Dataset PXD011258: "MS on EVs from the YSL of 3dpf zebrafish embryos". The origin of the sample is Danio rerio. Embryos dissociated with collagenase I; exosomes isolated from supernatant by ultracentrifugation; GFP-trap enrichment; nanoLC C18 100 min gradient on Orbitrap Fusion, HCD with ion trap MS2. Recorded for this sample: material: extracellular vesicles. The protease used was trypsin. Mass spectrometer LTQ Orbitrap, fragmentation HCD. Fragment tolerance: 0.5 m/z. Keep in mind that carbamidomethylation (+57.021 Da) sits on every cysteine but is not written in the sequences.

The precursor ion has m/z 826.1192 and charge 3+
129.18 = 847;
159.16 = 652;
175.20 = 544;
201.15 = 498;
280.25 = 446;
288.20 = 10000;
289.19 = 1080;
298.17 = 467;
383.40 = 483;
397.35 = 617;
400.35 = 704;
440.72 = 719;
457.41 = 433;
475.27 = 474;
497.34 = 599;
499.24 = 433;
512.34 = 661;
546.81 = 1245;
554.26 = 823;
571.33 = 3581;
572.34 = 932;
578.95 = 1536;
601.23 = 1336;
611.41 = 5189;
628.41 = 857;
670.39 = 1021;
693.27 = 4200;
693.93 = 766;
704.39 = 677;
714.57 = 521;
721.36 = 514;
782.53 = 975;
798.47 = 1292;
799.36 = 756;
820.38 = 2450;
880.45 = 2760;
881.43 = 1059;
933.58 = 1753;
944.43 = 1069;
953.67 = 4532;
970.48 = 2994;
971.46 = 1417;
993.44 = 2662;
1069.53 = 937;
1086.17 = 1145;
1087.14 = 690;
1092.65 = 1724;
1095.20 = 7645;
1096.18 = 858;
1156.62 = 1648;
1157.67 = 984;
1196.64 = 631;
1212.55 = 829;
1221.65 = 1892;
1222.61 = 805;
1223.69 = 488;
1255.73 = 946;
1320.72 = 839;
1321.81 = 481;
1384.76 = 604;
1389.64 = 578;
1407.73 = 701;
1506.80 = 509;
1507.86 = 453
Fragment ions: -
Shortlist: no peptide assigned